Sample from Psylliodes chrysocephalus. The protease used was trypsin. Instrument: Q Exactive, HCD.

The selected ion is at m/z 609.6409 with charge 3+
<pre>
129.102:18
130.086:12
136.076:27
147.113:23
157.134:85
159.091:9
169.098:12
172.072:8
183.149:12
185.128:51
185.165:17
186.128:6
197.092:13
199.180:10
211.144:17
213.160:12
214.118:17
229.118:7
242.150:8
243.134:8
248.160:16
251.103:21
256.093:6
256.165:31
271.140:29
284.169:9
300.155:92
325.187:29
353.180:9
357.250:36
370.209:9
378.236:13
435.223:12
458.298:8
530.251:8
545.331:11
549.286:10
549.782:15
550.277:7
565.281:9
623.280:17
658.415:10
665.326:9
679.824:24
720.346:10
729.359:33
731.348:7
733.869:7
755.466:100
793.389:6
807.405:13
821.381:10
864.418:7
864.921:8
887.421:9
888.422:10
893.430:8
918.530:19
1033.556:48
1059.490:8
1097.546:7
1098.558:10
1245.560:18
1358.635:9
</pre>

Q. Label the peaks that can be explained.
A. 147.113 [y1 +K]; 248.160 [y2 +T]; 565.281 [y4 +WM]; 793.389 [y6 +VE]; 1059.490 [y8 +HE]; 530.251 [y8^2+]; 1245.560 [y10 +GE]; 623.280 [y10^2+]; 1358.635 [y11 +I]; 679.824 [y11^2+]; 729.359 [y12^2+ +V]; 807.405 [y14^2+ +GV]; 864.418 [y15^2+ +N]; 214.118 [b2 +VN]; 271.140 [b3 +G]; 370.209 [b4 +V]; 129.102 [y1-H2O]; 130.086 [y1-NH3]; 720.346 [y12-H2O^2+]; 197.092 [b2-NH3]; 353.180 [b4-NH3]; 256.165 [internal-GVV]; 159.091 [imm. W]; 864.921 [y15^2+ iso1]

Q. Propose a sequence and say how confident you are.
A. VNGVVIGEHEVEWMTK 99%
Probable second peptide in the scan: ALDYPLSTPIK, 2+, precursor 609.34. Ions: 185.128 [b2]; 300.155 [b3]; 357.250 [y3]; 458.298 [y4]; 545.331 [y5]; 658.415 [y6]; 755.466 [y7]; 918.530 [y8]; 1033.556 [y9]